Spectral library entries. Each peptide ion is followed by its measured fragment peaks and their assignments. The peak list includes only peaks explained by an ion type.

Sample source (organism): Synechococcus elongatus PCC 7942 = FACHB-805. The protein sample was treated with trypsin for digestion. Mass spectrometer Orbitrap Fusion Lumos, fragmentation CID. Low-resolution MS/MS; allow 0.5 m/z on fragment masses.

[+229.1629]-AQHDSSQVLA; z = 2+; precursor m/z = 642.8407
983.56 2 = b_7
768.44 2 = b_5
634.04 11 = p-H2O++
598.49 70 = b_9++
541.98 100 = b_8++
492.48 25 = b_7++
483.41 10 = b_7-H2O++
Confidence in the match: probable, 95%

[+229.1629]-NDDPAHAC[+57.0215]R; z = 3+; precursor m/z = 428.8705
743.42 1 = b_5 isotope
742.42 6 = b_5
575.34 14 = b_3 isotope
574.35 63 = b_3
544.32 4 = y_4 isotope
543.32 14 = y_4
460.31 2 = b_2 isotope
459.35 11 = b_2
413.86 21 = y_7++
406.31 14 = y_3
356.33 100 = y_6++
344.29 2 = b_1
272.24 28 = y_4++
Confidence in the match: secure, 99%

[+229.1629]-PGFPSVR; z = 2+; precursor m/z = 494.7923
815.50 28 = b_6 isotope
814.61 100 = b_6
796.59 16 = b_6-H2O
716.45 21 = b_5 isotope
715.49 62 = b_5
698.47 10 = b_5-H2O isotope
697.51 21 = b_5-H2O
687.48 8 = a_5
663.22 13 = y_6 isotope
662.32 52 = y_6
605.41 13 = y_5
532.38 25 = b_3 isotope
531.40 89 = b_3
503.39 23 = a_3
486.05 79 = p-H2O++
459.41 14 = y_4 isotope
458.39 46 = y_4
442.36 8 = y_4-NH3 isotope
441.36 30 = y_4-NH3
384.43 23 = b_2
366.27 7 = b_2-H2O
343.38 6 = y_3-H2O
274.21 7 = y_2
175.08 50 = y_1
Confidence in the match: secure, 98%